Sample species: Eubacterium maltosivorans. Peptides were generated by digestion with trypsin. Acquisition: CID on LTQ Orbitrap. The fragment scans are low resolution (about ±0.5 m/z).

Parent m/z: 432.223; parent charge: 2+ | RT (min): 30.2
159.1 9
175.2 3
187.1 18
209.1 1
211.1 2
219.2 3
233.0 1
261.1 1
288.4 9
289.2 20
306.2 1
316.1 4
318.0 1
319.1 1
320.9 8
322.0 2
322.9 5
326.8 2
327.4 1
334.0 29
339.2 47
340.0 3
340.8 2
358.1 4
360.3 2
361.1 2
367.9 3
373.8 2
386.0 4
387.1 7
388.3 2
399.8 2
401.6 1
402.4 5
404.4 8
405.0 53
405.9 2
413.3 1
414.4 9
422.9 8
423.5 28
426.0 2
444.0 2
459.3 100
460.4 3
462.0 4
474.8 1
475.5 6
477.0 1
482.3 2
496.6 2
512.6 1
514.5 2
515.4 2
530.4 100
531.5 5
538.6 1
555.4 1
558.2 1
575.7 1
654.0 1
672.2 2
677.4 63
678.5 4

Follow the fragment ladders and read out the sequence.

A precursor at m/z 432.223 with charge 2+ means a neutral mass of 862.431 Da.

Here is the y series, read from the C-terminus and starting from water plus a proton (19.018):
y1 175.2: +156.2 = R
y2 288.4: +113.2 = L/I
y3 402.4: +114.0 = N
y4 459.3: +56.9 = G
y5 530.4: +71.1 = A
y6 677.4: +147.0 = F
End of the y ladder to MH+: 186.0 = a gap that could be W, or A + D, or E + G, or S + V

b ions: N-terminus first, starting mass one proton (1.007):
b(n) 187.1: +186.1 = a gap that could be W, or A + D, or E + G, or S + V
b(n) 334.0: +146.9 = F
b(n) 405.0: +71.0 = A

Reading, N- to C-terminus: {186.1}FAGNLR (unresolved stretches are given as masses). Leu and Ile weigh the same, so both are written L.

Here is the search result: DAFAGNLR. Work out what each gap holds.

DA weighs 186.064, for the gap of 186.1.
The whole peptide comes to 862.430 Da, against 862.431 measured.

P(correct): 99%
Ions assigned:
y5 530.4
y4 459.3
y6 677.4
b4 405.0
y6^2 339.2
b3 334.0
precursor-H2O^2 423.5
b2 187.1
y2 288.4
a2 159.1
b4-H2O 387.1
y3 402.4
y5 M+1 531.5
y6 M+1 678.5
b3-H2O 316.1
y4 M+1 460.4
y1 175.2
b4 M+1 405.9
b4-H2O M+1 388.3